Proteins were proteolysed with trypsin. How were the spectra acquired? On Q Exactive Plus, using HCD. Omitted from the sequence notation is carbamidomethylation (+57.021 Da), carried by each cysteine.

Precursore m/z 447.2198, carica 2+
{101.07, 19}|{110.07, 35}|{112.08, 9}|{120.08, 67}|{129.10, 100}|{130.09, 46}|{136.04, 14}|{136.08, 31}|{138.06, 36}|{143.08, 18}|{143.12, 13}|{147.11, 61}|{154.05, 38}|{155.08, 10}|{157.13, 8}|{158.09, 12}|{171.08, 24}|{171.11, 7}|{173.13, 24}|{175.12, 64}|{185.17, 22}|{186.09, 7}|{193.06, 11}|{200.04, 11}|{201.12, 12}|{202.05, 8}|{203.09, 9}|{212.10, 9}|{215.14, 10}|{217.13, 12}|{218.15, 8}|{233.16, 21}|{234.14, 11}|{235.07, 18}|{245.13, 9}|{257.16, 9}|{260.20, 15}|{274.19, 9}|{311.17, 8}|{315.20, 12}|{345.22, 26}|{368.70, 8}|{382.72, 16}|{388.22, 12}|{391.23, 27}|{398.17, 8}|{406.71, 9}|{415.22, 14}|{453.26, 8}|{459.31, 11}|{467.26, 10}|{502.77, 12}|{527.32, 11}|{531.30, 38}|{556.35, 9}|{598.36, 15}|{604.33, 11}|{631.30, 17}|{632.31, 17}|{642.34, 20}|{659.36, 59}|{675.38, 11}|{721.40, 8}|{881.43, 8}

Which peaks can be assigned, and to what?
101.07 (immonium Q), 158.09 (y1-NH3), 171.08 (b2-CH4SO), 175.12 (y1), 235.07 (b2), 257.16 (y2-NH3), 274.19 (y2), 345.22 (y3), 415.22 (parent-CH4SO++), 531.30 (y4), 642.34 (y5-NH3), 659.36 (y5)

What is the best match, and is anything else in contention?
1. SM(+15.99)QWAVR, probability 99%

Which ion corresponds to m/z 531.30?
m/z 531.30 represents y4, namely the last 4 residues (WAVR), charge 1+.

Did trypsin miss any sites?
There are none.

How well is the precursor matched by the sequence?
Calculation gives m/z 447.2185, hence an error of +2.8 ppm.